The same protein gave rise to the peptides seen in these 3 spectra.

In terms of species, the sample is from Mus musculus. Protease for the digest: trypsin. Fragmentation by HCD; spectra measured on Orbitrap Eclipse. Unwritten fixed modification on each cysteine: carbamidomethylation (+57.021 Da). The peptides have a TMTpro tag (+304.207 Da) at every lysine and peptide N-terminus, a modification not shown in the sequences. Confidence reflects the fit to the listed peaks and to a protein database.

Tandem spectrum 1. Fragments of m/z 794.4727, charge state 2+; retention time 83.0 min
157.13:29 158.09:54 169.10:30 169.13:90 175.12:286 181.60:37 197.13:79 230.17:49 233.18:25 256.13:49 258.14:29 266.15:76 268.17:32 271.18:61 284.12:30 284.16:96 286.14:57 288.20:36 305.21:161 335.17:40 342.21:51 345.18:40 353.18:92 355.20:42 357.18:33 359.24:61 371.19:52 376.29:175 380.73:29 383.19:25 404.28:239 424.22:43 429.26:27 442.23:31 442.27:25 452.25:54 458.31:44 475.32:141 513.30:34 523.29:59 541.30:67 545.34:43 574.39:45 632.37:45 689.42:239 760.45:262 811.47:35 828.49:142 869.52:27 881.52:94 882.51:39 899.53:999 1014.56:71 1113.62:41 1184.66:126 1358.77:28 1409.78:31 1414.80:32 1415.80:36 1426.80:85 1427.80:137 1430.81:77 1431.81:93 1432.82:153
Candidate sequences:
#1 VAVDAPVSSVALR (prob. 99%)
Fragment ions:
y1-NH3	158.09
int AP	169.10
int PV-CO	169.13
y1	175.12
int PV	197.13
int SVA	258.14
int PVS-H2O	266.15
int APV	268.17
y2-NH3	271.18
int DAP	284.12
int PVS	284.16
int AVD	286.14
y2	288.20
cleaved tag	305.21
y3-NH3	342.21
int SSVA	345.18
int APVS	355.20
int AVDA	357.18
y3	359.24
int PVSS	371.19
a1	376.29
int VDAP	383.19
b1	404.28
y4	458.31
b2	475.32
int PVSSVA	541.30
y5	545.34
b3	574.39
y6	632.37
b4	689.42
b5	760.45
y8-NH3	811.47
y8	828.49
y9-H2O	881.52
y9-NH3	882.51
y9	899.53
y10	1014.56
y11	1113.62
y12	1184.66

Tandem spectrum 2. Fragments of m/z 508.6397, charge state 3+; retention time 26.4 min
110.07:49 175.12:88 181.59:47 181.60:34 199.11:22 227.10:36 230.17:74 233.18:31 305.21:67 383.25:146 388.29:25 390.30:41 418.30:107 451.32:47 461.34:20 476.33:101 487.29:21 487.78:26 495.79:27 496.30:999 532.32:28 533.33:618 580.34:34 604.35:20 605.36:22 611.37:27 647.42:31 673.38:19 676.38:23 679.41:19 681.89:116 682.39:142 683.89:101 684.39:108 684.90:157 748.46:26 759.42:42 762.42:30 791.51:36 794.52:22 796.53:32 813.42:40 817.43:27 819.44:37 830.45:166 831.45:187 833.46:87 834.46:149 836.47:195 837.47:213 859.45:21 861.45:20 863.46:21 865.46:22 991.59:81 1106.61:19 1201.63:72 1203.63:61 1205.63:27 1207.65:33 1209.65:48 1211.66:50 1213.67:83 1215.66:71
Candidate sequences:
#1 LDPETGKR (prob. 98%)
Fragment ions:
y1	175.12
int PE-CO	199.11
int PE	227.10
cleaved tag	305.21
y4²⁺	383.25
a1	390.30
b1	418.30
y6-H2O²⁺	487.29
y6-NH3²⁺	487.78
y6²⁺	496.30
b2	533.33
y3-NH3	647.42
y4-NH3	748.46
b4	759.42
y6	991.59
y7	1106.61

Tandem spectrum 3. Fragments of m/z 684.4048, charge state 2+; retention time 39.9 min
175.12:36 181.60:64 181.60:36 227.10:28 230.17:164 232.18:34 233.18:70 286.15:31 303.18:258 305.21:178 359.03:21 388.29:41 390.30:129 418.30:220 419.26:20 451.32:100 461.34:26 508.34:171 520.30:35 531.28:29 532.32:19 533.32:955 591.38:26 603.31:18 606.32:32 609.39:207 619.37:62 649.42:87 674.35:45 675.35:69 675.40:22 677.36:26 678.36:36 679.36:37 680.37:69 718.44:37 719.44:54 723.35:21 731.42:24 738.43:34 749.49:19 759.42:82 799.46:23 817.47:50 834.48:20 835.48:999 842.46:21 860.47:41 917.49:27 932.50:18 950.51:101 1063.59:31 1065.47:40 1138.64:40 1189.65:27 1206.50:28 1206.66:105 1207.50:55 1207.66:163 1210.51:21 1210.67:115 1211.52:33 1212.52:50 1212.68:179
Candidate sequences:
#1 LDPETGK (prob. 99%)
Fragment ions:
int PE	227.10
cleaved tag	305.21
a1	390.30
b1	418.30
y1	451.32
y2	508.34
b2	533.32
y3-H2O	591.38
y3	609.39
p-H2O²⁺	675.40
a4	731.42
y4	738.43
b4	759.42
y5-H2O	817.47
y5	835.48
b5-H2O	842.46
b5	860.47
b6	917.49
y6-H2O	932.50
y6	950.51

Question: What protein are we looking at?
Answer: Regucalcin (Rgn, Q64374).

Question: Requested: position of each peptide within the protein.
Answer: VAVDAPVSSVALR (52-64), LDPETGK (227-233), LDPETGKR (227-234).

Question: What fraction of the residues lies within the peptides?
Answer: Sequence coverage is 7% (21 of 299 residues).